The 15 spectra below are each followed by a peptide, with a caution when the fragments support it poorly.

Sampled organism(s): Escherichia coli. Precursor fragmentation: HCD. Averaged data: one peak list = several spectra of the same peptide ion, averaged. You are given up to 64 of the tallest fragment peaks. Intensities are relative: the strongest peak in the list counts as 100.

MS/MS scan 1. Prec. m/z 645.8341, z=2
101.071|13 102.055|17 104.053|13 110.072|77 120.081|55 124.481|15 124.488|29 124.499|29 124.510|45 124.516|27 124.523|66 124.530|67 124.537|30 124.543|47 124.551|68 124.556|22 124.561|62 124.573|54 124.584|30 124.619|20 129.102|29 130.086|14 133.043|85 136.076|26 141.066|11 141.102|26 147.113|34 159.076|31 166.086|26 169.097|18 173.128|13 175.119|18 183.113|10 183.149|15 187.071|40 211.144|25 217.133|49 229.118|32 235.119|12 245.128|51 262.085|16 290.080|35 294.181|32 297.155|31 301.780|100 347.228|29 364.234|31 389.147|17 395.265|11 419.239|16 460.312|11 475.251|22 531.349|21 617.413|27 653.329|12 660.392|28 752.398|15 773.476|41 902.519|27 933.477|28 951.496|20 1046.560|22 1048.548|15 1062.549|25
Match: DLC(cam)ELEALSLK [90%]
PTMs: carbamidomethylation on C3
Chemical formula: C55H95N13O20S
Matched peaks: 133.043 is imm(C(cam)), 773.476 is y7+, 147.113 is y1+, 229.118 is b2+, 129.102 is y1-H2O+, 347.228 is y3+, 660.392 is y6+, 902.519 is y8+, 1062.549 is y9+, 531.349 is y5+, 102.055 is imm(E), 389.147 is b3+, 130.086 is y1-NH3+, 460.312 is y4+

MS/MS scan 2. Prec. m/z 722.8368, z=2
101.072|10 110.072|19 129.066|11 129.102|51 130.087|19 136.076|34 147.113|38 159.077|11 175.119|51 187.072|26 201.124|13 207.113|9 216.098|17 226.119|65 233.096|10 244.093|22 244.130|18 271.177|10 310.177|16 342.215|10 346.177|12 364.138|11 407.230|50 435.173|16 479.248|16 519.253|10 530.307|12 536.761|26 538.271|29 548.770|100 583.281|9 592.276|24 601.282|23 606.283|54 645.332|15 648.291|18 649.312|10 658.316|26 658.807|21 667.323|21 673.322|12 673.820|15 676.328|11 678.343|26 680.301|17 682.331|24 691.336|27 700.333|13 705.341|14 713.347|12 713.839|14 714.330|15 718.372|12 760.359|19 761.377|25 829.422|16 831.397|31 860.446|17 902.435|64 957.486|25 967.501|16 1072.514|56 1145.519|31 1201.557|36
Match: DALN(deam)QAADDLNQR [99%]
PTMs: deamidation on N4
Chemical formula: C57H93N19O25
Matched peaks: 902.435 is y8+, 175.119 is y1+, 831.397 is y7+, 1145.519 is y10+, 187.072 is b2+, 760.359 is y6+, 645.332 is y5+, 714.330 is precursor-NH3++, 713.839 is precursor-H2O++, 530.307 is y4+, 159.077 is a2+, 101.072 is imm(Q)

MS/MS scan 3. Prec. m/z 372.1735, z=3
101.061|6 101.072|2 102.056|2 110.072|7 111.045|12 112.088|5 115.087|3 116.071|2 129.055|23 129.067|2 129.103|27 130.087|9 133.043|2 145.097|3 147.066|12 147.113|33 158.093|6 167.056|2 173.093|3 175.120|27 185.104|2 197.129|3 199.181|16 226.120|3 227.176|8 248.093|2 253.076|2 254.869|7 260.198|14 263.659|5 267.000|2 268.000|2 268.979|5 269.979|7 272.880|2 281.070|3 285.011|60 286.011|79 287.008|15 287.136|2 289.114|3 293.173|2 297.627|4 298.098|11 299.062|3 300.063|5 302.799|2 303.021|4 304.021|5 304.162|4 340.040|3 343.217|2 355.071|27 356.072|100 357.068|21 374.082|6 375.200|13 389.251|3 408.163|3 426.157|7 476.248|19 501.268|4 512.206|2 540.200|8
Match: C(cam)HQNVTAER [99%]
PTMs: carbamidomethylation on C1
Chemical formula: C43H71N17O16S
Matched peaks: 175.120 is y1+, 476.248 is y4+, 375.200 is y3+, 298.098 is b2+, 540.200 is b4+, 110.072 is imm(H), 426.157 is b3+, 158.093 is y1-NH3+, 112.088 is imm(R-NH3), 304.162 is y2+, 287.136 is y2-NH3+, 102.056 is imm(E), 133.043 is a1+, 101.072 is imm(Q), 512.206 is a4+

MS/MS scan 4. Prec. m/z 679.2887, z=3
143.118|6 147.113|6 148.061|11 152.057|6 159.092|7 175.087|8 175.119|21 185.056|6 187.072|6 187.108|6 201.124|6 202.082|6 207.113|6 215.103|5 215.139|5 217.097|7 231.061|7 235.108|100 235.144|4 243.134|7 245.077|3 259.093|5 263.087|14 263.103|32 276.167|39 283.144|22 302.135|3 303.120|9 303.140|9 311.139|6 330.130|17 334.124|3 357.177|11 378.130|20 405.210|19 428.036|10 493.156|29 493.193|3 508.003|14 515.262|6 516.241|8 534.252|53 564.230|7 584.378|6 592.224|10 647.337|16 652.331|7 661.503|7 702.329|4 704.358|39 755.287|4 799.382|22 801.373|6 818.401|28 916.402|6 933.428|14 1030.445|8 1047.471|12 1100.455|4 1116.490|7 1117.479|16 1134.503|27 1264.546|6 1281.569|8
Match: DFDDVYFSNDNGLEETR [99%]
PTMs: none
Chemical formula: C87H122N22O35
Matched peaks: 235.108 is a2+, 534.252 is y4+, 704.358 is y6+, 276.167 is y2+, 263.103 is b2+, 493.156 is b4+, 818.401 is y7+, 1134.503 is y10+, 283.144 is internal YF-CO, 175.119 is y1+, 378.130 is b3+, 405.210 is y3+, 330.130 is internal DDV, 647.337 is y5+, 1117.479 is y10-NH3+, 933.428 is y8+, 1047.471 is y9+, 592.224 is b5+, 1281.569 is y11+, 516.241 is y4-H2O+, 1030.445 is y9-NH3+, 243.134 is internal LE, 231.061 is internal DD, 1116.490 is y10-H2O+, 564.230 is a5+, 916.402 is y8-NH3+, 311.139 is internal YF, 801.373 is y7-NH3+, 202.082 is internal SN, 187.108 is internal DV-CO, 1264.546 is y11-NH3+, 215.103 is internal DV, 215.139 is internal LE-CO, 259.093 is internal EE, 755.287 is b6+, 493.193 is internal DDVY

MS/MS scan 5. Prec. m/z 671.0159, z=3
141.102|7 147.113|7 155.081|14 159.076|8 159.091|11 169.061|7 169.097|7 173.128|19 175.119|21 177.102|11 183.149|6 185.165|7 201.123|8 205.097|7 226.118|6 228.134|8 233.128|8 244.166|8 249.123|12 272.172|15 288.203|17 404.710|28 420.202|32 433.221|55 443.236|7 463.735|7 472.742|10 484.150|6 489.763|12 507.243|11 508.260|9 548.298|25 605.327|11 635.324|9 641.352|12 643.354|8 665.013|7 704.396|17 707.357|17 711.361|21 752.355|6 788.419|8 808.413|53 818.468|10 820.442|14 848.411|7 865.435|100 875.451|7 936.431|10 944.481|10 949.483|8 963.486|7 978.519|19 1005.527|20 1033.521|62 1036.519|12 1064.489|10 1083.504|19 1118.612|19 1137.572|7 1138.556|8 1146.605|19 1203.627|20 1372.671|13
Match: AWRVQFSSAIGPYKGGMR [99%]
PTMs: none
Chemical formula: C91H139N27O23S
Matched peaks: 865.435 is y8+, 1033.521 is b9+, 433.221 is y8++, 808.413 is y7+, 420.202 is y4+, 404.710 is y7++, 548.298 is y5+, 175.119 is y1+, 711.361 is y6+, 1203.627 is b11+, 1005.527 is a9+, 978.519 is y9+, 1118.612 is a10+, 1146.605 is b10+, 155.081 is internal GP, 489.763 is y9++, 641.352 is b5+, 159.091 is imm(W), 944.481 is b8-H2O+, 472.742 is b8-H2O++, 508.260 is b9-H2O++, 228.134 is internal VQ, 788.419 is b6+, 159.076 is internal SA, 665.013 is precursor-H2O+++, 875.451 is b7+, 848.411 is y8-NH3+

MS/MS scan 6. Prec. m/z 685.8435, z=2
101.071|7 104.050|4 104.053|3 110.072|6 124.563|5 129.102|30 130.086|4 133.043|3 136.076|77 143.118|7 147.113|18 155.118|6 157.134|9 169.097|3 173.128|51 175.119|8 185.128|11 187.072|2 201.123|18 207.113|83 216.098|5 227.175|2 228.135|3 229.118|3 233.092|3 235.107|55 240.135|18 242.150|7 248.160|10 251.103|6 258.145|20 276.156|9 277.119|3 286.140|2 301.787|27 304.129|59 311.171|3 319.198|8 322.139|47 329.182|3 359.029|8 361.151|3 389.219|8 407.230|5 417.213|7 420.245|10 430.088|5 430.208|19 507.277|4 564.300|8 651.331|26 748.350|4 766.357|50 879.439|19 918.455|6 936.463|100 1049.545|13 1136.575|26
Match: AYSIGIDSGSTATK [99%]
PTMs: none
Chemical formula: C58H95N15O23
Matched peaks: 936.463 is y10+, 207.113 is a2+, 136.076 is imm(Y), 304.129 is b3-H2O+, 235.107 is b2+, 173.128 is internal SI-CO, 766.357 is y8+, 322.139 is b3+, 129.102 is y1-H2O+, 651.331 is y7+, 1136.575 is y12+, 258.145 is internal SIG, 879.439 is y9+, 240.135 is internal SIG-H2O, 147.113 is y1+, 201.123 is internal SI, 1049.545 is y11+, 248.160 is y2+, 420.245 is y4+, 564.300 is y6+, 319.198 is y3+, 417.213 is b4-H2O+, 918.455 is y10-H2O+, 251.103 is internal YS, 748.350 is y8-H2O+, 130.086 is y1-NH3+, 507.277 is y5+, 233.092 is internal YS-H2O, 229.118 is internal ID, 286.140 is internal GID

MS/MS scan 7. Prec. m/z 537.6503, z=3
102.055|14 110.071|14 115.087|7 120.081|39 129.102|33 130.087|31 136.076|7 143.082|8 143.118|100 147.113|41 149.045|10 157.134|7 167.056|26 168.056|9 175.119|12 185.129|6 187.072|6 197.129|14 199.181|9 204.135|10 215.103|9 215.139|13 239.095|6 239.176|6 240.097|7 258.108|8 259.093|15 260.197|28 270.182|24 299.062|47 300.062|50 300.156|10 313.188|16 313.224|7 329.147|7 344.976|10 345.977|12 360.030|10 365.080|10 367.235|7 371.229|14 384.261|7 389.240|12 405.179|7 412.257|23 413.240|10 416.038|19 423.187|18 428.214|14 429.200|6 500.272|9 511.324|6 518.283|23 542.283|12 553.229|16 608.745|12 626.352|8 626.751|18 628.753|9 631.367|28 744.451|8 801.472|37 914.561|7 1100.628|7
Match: AVVAAVDALGLLEEIK [99%]
PTMs: none
Chemical formula: C73H127N17O23
Matched peaks: 143.118 is a2+, 147.113 is y1+, 801.472 is y7+, 129.102 is y1-H2O+, 130.087 is y1-NH3+, 631.367 is y5+, 260.197 is y2+, 270.182 is b3+, 518.283 is y4+, 412.257 is b5+, 259.093 is internal EE, 371.229 is y3-H2O+, 102.055 is imm(E), 389.240 is y3+, 413.240 is internal GLLE, 300.156 is internal DAL, 500.272 is y4-H2O+, 215.103 is internal VD, 143.082 is internal AA, 626.352 is b7+, 744.451 is y6+, 157.134 is internal AL-CO, 914.561 is y8+, 1100.628 is y10+, 384.261 is a5+, 115.087 is internal AA-CO, 511.324 is b6+, 187.072 is internal DA, 185.129 is internal AL

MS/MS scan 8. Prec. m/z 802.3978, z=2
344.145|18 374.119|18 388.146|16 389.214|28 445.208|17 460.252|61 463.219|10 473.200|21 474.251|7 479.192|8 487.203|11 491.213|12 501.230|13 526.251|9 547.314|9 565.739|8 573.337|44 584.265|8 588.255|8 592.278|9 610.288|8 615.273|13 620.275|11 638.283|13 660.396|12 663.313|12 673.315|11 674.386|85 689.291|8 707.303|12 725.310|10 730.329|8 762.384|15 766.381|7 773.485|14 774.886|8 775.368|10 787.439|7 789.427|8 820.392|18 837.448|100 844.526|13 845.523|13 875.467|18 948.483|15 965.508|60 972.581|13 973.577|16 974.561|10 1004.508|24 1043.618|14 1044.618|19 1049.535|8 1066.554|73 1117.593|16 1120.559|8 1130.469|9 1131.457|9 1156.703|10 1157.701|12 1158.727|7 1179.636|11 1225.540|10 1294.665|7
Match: DEELLELVEMEVR [90%]
PTMs: none
Chemical formula: C68H114N16O26S
Matched peaks: 1004.508 is y8+, 374.119 is b3+, 875.467 is y7+, 1117.593 is y9+, 762.384 is y6+, 663.313 is y5+, 487.203 is b4+

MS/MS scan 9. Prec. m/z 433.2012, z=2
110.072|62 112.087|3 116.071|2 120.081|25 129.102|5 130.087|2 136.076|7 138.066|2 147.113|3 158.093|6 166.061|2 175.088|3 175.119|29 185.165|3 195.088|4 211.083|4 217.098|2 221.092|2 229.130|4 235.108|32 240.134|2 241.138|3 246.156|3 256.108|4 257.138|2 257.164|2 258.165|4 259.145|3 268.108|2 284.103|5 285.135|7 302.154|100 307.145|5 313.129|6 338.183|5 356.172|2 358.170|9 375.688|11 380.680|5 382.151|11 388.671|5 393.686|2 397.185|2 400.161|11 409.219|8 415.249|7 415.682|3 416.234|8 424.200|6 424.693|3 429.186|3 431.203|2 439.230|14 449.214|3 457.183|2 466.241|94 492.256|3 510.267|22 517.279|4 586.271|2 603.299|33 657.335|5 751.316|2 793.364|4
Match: DFHGYAR [99%]
PTMs: none
Chemical formula: C39H52N12O11
Matched peaks: 302.154 is y5++, 466.241 is y4+, 110.072 is imm(H), 603.299 is y5+, 235.108 is a2+, 175.119 is y1+, 120.081 is imm(F), 400.161 is b3+, 375.688 is y6++, 382.151 is b3-H2O+, 409.219 is y3+, 136.076 is imm(Y), 285.135 is internal FH, 424.200 is precursor-H2O++, 158.093 is y1-NH3+, 229.130 is y2-NH3+, 195.088 is internal HG, 246.156 is y2+, 449.214 is y4-NH3+, 112.087 is imm(R-NH3), 429.186 is a4+, 257.138 is internal FH-CO, 586.271 is y5-NH3+, 457.183 is b4+, 221.092 is internal GY

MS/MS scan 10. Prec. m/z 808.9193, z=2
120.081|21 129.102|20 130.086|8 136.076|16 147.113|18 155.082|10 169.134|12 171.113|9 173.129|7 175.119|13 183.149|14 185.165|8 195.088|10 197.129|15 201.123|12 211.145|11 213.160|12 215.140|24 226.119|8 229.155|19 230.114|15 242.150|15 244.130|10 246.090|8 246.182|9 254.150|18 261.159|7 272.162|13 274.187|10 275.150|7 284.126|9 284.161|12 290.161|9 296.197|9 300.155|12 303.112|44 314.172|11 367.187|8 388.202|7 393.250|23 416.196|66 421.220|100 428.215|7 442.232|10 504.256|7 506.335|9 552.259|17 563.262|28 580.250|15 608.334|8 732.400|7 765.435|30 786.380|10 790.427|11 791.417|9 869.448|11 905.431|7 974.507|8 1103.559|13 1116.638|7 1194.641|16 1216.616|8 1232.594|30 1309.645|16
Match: ASLIEENQMELALR [90%]
PTMs: none
Chemical formula: C68H117N19O24S
Matched peaks: 1232.594 is y10+, 254.150 is b3-H2O+, 1103.559 is y9+, 175.119 is y1+, 272.162 is b3+, 974.507 is y8+, 732.400 is y6+

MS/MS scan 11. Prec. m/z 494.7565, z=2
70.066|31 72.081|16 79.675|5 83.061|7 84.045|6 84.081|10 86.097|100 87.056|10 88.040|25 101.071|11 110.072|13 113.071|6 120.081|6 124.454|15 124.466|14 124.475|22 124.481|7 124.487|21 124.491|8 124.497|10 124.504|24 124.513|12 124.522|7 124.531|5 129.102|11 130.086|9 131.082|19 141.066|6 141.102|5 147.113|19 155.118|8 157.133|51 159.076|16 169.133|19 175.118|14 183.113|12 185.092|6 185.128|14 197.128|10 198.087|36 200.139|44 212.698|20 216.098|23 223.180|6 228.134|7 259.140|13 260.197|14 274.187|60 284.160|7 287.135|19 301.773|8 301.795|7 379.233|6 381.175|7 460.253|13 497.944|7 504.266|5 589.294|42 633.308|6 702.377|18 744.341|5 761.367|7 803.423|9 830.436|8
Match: ASGAIEADVR [99%]
PTMs: none
Chemical formula: C40H69N13O16
Matched peaks: 86.097 is imm(L/I), 274.187 is y2+, 589.294 is y5+, 198.087 is b3-H2O+, 88.040 is imm(D), 216.098 is b3+, 131.082 is a2+, 287.135 is b4+, 702.377 is y6+, 72.081 is imm(V), 159.076 is b2+, 175.118 is y1+, 259.140 is a4+, 460.253 is y4+, 830.436 is y8+, 84.045 is imm(E-H2O), 141.066 is b2-H2O+

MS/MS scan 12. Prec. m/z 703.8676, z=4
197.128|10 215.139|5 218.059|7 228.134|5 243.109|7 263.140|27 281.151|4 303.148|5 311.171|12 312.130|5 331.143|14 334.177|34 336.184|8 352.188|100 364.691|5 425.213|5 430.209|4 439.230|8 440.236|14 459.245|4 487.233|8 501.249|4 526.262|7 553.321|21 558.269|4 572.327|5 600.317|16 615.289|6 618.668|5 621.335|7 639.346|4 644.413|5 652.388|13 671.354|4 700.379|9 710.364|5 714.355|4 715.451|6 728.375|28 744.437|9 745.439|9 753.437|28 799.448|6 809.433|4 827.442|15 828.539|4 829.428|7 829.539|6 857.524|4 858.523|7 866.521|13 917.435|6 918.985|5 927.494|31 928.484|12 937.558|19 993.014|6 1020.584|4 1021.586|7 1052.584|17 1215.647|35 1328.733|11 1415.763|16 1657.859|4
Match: C(cam)GIVGIAGVMPVN(deam)QSIYDALTVLQHR [99%]
PTMs: carbamidomethylation on C1 and deamidation on N13
Chemical formula: C123H202N34O37S2
Matched peaks: 1215.647 is y10+, 728.375 is b8+, 753.437 is y6+, 553.321 is y4+, 937.558 is y8+, 1052.584 is y9+, 1415.763 is y12+, 600.317 is b6+, 827.442 is b9+, 440.236 is y3+, 331.143 is b3+, 652.388 is y5+, 866.521 is y7+, 1328.733 is y11+, 197.128 is internal PV, 700.379 is a8+, 487.233 is b5+, 218.059 is b2+, 621.335 is y23++++, 799.448 is a9+, 710.364 is b8-H2O+, 572.327 is a6+, 215.139 is internal LT, 228.134 is internal AGV, 918.985 is y16-H2O++, 303.148 is a3+, 430.209 is b4+, 459.245 is a5+, 809.433 is b9-H2O+, 671.354 is b7+

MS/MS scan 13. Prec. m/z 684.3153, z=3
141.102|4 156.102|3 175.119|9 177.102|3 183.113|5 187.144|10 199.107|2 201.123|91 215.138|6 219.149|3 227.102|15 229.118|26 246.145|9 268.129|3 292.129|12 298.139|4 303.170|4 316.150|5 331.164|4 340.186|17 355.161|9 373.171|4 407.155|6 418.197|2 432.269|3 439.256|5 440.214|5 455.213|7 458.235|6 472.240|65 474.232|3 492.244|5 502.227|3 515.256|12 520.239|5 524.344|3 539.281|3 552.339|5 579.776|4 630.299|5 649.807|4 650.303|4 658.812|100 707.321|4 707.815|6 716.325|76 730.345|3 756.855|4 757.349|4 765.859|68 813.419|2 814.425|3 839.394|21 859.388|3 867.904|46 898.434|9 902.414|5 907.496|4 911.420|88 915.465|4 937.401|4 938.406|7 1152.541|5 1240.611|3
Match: DLSGFVDGTEN(deam)PAGEETRR [90%]
PTMs: deamidation on N11
Chemical formula: C84H131N25O35
Matched peaks: 201.123 is a2+, 716.325 is b7-H2O+, 229.118 is b2+, 292.129 is internal SGF, 355.161 is b4-H2O+, 175.119 is y1+, 898.434 is y8-NH3+, 707.815 is y13-H2O++, 458.235 is y8++, 316.150 is b3+, 520.239 is b5+, 492.244 is a5+, 298.139 is b3-H2O+, 373.171 is b4+, 757.349 is y14-H2O++, 650.303 is y12-H2O++, 915.465 is y8+, 730.345 is y6-NH3+, 502.227 is b5-H2O+, 432.269 is y3+, 859.388 is y16-H2O++

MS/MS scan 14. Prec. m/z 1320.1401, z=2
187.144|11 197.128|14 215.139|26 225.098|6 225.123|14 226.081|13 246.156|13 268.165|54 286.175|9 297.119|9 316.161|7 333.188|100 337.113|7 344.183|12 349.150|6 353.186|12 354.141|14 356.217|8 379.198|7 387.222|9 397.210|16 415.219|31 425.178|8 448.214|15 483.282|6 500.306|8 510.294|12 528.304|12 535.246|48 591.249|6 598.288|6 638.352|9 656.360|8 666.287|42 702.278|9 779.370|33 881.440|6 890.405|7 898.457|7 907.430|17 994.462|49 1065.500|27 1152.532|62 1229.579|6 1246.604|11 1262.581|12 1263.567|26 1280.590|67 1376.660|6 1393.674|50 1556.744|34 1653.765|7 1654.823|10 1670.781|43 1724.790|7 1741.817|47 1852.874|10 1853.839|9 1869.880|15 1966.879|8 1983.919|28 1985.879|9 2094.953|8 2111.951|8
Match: ATLELQNQANYIQSASQLMSDSAR [99%]
PTMs: none
Chemical formula: C109H179N33O41S
Matched peaks: 333.188 is y3+, 1280.590 is y12+, 1152.532 is y11+, 268.165 is b3-H2O+, 1393.674 is y13+, 994.462 is y9+, 535.246 is y5+, 1741.817 is y16+, 1670.781 is y15+, 666.287 is y6+, 1556.744 is y14+, 779.370 is y7+, 415.219 is b4+, 1983.919 is y18+, 1065.500 is y10+, 1263.567 is y12-NH3+, 215.139 is internal TL, 907.430 is y8+, 397.210 is b4-H2O+, 448.214 is y4+, 1869.880 is y17+, 197.128 is internal TL-H2O, 246.156 is y2+, 528.304 is b5+, 510.294 is b5-H2O+, 344.183 is internal TLE, 1262.581 is y12-H2O+, 187.144 is internal TL-CO, 1246.604 is b11+, 286.175 is b3+, 638.352 is b6-H2O+, 387.222 is a4+, 656.360 is b6+, 2094.953 is y19-NH3+, 1966.879 is y18-NH3+, 500.306 is a5+, 356.217 is internal LEL, 1724.790 is y16-NH3+, 316.161 is y3-NH3+, 1653.765 is y15-NH3+, 898.457 is b8+, 890.405 is y8-NH3+, 349.150 is internal ANY, 881.440 is b8-NH3+, 1229.579 is b11-NH3+

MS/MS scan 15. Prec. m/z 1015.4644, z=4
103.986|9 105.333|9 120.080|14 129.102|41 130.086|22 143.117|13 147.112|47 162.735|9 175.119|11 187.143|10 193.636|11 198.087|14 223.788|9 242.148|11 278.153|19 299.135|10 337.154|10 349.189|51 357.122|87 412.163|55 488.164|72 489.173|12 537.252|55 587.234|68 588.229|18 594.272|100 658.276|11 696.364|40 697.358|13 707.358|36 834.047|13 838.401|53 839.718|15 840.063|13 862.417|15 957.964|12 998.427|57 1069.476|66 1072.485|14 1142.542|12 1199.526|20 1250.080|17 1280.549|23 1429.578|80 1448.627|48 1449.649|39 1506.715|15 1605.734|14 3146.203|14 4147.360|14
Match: C(pyrocam)VNMVADLWHAPAPKN(deam)GQAVGTNTIGSSEAC(cam)MLGGMAMK [75%]; else C(pyrocam)VNMVADLWHAPAPKNGQAVGTN(deam)TIGSSEAC(cam)MLGGMAMK [15%]
Localization is not certain.
Matched peaks (top candidate): 594.272 is y6+, 357.122 is b3+, 1429.578 is y14+, 488.164 is b4+, 587.234 is b5+, 1069.476 is y10+, 998.427 is y9+, 537.252 is y5+, 838.401 is y8+, 349.189 is y3+, 1448.627 is b13+, 147.112 is y1+, 129.102 is y1-H2O+, 1449.649 is b13+ isotope, 707.358 is y7+, 1280.549 is b11+, 130.086 is y1-NH3+, 278.153 is y2+, 588.229 is b5+ isotope, 1250.080 is b24-H2O++, 839.718 is b24+++, 840.063 is b24+++ isotope, 489.173 is b4+ isotope, 1142.542 is b22-H2O++, 658.276 is b6+